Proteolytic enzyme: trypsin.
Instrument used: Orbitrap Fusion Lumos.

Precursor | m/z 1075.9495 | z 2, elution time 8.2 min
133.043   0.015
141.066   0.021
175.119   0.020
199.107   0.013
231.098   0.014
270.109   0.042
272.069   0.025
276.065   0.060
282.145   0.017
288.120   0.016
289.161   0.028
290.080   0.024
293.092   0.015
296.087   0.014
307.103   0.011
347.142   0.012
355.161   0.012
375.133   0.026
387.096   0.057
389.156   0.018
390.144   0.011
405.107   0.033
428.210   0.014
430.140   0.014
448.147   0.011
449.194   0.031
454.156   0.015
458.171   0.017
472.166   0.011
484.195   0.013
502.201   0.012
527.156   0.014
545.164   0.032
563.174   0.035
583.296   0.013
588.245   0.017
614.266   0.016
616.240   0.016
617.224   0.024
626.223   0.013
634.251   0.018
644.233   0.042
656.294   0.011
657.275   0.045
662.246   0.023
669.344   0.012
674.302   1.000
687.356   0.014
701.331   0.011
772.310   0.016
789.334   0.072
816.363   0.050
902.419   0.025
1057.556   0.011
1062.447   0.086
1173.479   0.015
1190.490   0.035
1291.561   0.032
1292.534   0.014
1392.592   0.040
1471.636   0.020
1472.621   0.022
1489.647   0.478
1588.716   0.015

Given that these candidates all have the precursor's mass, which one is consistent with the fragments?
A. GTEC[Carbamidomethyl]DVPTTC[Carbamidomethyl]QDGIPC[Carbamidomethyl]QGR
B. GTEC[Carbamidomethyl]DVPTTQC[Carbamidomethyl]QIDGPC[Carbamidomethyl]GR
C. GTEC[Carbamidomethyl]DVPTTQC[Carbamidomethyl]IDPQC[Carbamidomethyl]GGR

Answer: C

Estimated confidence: confident
Ions assigned:
674.302 y6
1489.647 y13
1062.447 y9
789.334 y7
276.065 int(C[Carbamidomethyl]D)
387.096 int(EC[Carbamidomethyl]D-H2O)
657.275 y6-NH3
270.109 b3-H2O
644.233 b6-H2O
1392.592 y12
563.174 b5
1190.490 y10
405.107 int(EC[Carbamidomethyl]D)
1291.561 y11
545.164 b5-H2O
449.194 y4
289.161 y3
375.133 int(C[Carbamidomethyl]DV)
272.069 int(EC[Carbamidomethyl]-H2O)
902.419 y8
290.080 int(EC[Carbamidomethyl])
662.246 b6
1472.621 y13-NH3
141.066 b2-H2O
175.119 y1
1471.636 y13-H2O
634.251 a6
588.245 int(PTTQC[Carbamidomethyl])
772.310 y7-NH3
288.120 b3
133.043 immonium C(cam)
1588.716 y14
1173.479 y10-NH3
231.098 int(TE)
430.140 b4-H2O
428.210 int(PTTQ)
199.107 int(PT)
448.147 b4
390.144 int(TQC[Carbamidomethyl])
701.331 int(PTTQC[Carbamidomethyl]I)